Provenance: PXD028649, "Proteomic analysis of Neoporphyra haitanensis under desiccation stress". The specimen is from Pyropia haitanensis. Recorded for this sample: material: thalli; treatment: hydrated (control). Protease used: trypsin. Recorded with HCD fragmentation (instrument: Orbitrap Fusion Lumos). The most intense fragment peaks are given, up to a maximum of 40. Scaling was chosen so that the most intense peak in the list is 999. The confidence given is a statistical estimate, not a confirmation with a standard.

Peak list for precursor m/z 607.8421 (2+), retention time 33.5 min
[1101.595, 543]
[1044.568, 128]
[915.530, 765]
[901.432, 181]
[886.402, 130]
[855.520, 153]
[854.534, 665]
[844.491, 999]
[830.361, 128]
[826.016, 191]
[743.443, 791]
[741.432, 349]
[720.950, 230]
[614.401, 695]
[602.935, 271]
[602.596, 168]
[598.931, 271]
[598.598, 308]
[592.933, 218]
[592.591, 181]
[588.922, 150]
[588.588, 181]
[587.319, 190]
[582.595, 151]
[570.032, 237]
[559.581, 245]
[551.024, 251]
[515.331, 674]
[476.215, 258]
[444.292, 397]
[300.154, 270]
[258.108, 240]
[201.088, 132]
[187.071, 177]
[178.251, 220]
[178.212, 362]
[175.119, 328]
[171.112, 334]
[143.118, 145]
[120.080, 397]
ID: LGEASE(+14.02)VAGLVR (45%)
Neutral mass: 1213.670 Da
Ion assignments: 143.12 [a2], 171.11 [b2], 175.12 [y1], 187.07 [GE internal], 201.09 [EA internal], 258.11 [GEA internal], 300.15 [b3], 444.29 [y4], 515.33 [y5], 614.40 [y6], 844.49 [y8], 915.53 [y9], 1044.57 [y10], 1101.60 [y11]